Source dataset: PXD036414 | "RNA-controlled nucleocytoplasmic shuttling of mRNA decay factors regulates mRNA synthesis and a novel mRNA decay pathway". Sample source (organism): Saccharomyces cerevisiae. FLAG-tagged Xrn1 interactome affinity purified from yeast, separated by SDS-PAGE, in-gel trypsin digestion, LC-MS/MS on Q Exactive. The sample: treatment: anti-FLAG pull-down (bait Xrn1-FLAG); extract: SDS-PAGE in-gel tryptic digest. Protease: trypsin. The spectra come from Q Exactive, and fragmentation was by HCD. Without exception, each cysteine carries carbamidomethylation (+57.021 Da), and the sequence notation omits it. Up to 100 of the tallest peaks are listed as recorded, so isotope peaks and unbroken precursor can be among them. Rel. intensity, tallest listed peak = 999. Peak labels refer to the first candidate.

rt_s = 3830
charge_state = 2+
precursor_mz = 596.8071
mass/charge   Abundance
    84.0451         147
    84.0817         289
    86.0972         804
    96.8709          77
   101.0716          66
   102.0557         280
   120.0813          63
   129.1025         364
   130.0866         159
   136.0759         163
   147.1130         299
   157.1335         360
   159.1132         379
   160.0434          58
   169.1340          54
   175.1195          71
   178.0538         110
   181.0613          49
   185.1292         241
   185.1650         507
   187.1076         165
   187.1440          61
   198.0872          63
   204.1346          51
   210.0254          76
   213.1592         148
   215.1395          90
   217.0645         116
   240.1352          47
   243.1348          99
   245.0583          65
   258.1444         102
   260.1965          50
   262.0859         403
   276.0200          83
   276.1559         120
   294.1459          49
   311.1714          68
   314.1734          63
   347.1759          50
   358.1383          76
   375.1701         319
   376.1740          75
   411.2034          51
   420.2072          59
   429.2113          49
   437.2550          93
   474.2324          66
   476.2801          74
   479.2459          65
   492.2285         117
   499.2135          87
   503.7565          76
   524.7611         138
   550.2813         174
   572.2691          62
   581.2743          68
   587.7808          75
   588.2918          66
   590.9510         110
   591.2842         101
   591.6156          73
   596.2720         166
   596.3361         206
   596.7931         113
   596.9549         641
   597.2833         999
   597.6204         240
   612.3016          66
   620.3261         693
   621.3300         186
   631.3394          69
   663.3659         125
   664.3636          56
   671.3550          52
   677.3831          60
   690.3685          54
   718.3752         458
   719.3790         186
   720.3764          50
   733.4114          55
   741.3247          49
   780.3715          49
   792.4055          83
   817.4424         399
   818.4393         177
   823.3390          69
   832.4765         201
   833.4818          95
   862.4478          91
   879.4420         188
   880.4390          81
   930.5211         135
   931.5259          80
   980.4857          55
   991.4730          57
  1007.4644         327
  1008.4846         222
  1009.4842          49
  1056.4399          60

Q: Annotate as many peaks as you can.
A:
147.1130 → y1 +K
479.2459 → y5
550.2813 → y6 +A
663.3659 → y7 +I
792.4055 → y8 +E
879.4420 → y9 +S
1008.4846 → y10 +E
185.1292 → b2 +AL
314.1734 → b3 +E
129.1025 → y1-H2O
130.0866 → y1-NH3
157.1335 → a2
588.2918 → p-NH3++
84.0451 → imm. E-H2O
84.0817 → imm. K-NH3
86.0972 → imm. L/I
102.0557 → imm. E
664.3636 → y7 13C
880.4390 → y9 13C
1009.4842 → y10 13C

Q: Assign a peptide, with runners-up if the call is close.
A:
* ALESEIASSSAK	high

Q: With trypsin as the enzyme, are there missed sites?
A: It has none.